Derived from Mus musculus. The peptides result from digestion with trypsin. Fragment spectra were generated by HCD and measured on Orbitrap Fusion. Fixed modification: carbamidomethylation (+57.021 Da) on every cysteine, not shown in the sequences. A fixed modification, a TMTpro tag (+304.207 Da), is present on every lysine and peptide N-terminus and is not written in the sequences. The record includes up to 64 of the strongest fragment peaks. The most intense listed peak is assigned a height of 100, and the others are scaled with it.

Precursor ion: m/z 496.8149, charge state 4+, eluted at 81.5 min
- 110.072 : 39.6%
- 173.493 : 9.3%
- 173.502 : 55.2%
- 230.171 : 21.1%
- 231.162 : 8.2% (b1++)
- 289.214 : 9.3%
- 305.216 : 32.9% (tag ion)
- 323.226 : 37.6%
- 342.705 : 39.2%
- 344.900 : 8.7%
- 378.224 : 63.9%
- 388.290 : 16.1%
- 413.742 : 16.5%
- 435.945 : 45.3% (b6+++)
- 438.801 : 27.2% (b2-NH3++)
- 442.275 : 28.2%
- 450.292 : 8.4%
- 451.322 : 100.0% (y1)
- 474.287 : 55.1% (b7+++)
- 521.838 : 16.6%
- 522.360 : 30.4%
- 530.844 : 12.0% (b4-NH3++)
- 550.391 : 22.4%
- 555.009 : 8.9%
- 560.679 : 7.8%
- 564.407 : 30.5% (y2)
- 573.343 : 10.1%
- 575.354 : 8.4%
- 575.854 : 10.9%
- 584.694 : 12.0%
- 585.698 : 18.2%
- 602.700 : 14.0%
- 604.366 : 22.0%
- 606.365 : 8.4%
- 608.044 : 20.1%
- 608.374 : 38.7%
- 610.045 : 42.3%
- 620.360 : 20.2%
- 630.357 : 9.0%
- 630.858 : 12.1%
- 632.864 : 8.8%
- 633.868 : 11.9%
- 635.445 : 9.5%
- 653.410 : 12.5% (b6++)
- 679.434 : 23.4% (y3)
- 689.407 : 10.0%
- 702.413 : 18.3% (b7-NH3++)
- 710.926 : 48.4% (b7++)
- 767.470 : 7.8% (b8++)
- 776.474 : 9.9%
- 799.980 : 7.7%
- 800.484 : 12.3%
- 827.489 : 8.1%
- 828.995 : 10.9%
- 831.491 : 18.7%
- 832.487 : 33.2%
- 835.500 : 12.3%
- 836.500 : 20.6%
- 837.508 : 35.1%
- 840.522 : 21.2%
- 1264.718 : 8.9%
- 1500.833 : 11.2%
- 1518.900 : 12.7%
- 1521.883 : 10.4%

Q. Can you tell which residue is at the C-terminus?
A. Lysine (K)

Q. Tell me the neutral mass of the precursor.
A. Take the m/z, subtract 1.00728, multiply what remains by 4, and you get 1983.230 Da.

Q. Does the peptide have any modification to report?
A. Nope.

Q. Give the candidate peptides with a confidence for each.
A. RKPSLDDLK (fairly confident)

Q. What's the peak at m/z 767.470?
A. It is b8++ at m/z 767.470: the first 8 residues (RKPSLDDL), charge 2+.

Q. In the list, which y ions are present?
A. y1, y2 and y3.

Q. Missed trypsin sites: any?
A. n = 1; after R1.